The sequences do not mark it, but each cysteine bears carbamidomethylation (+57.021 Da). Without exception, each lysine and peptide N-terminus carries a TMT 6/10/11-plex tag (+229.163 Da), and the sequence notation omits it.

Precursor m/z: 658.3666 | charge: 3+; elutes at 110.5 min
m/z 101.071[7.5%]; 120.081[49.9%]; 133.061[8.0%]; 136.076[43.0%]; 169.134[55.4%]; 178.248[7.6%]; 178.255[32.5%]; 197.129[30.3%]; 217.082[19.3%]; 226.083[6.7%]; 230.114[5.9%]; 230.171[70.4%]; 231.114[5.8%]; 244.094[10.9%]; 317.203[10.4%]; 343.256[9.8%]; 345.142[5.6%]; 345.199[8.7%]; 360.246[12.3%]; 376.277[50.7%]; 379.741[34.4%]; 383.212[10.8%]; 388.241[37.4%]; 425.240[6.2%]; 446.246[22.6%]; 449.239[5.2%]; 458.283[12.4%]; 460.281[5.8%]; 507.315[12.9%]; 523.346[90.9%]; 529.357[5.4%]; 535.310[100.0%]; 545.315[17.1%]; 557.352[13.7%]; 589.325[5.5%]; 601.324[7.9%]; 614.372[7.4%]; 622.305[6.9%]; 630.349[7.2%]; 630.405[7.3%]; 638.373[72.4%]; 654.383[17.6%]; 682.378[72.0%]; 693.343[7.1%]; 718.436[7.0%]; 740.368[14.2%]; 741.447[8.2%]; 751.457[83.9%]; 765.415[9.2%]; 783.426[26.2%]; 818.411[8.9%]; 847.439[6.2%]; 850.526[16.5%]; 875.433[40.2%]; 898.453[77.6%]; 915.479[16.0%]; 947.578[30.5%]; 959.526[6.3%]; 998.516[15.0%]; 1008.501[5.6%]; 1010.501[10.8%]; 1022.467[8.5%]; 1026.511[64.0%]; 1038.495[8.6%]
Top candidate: SAFFTDQPVIDFK [near certain]
PTMs: only the fixed ones; Formula: C88[13C]8H143N17[15N]2O25; Mass error: +3.4 ppm; Bonds covered: 12 of 12; Source protein: Glutamate-1-semialdehyde 2,1-aminomutase (hemL, B8G2L6); Position in protein: 360-372; Observed mass: 1972.078 Da; Order not fixed by the main ion series: none
Assignments:
b3	535.310
y2	523.346
y4	751.457
b6	898.453
y3	638.373
b4	682.378
cleaved tag	230.171
b7	1026.511
internal PV-CO	169.134
y1	376.277
immonium F	120.081
b2	388.241
y6	947.578
internal PV	197.129
b5	783.426
internal TD	217.082
a4	654.383
y5	850.526
a7	998.516
a3	507.315
a2	360.246
internal DQ	244.094
b1	317.203
b5-H2O	765.415
immonium Q	101.071
internal PVID	425.240
internal TDQ	345.142
b7-H2O	1008.501

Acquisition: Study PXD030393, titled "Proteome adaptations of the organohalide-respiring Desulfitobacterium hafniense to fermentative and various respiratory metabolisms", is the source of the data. The origin of the sample is Desulfitobacterium hafniense DCB-2. Recorded for this sample: strain: DCB-2; material: cells; extract: OFF-Gel peptide fraction; fraction: 01. Digestion protease: trypsin. These are HCD spectra acquired on Orbitrap Fusion Lumos.